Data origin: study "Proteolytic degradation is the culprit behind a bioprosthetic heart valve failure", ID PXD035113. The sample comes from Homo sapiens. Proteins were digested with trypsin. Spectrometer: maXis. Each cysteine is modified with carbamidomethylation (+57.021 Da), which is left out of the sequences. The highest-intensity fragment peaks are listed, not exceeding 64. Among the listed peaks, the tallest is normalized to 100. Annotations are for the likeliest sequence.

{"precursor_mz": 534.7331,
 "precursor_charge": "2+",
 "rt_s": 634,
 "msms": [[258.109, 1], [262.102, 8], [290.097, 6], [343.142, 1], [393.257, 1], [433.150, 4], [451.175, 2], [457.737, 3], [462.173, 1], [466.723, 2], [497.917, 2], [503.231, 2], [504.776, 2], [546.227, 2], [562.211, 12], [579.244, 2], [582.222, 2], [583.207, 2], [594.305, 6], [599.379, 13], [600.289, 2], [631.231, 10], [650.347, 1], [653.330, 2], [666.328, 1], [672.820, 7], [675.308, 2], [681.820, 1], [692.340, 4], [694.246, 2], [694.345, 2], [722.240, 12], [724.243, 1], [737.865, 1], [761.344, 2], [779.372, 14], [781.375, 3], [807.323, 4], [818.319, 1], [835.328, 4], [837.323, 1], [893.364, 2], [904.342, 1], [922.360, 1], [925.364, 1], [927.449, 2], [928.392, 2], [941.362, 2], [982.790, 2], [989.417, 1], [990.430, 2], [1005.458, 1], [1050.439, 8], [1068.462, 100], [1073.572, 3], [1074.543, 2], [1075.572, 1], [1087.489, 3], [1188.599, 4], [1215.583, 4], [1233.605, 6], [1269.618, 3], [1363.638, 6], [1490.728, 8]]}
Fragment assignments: -
First choice: no reliable match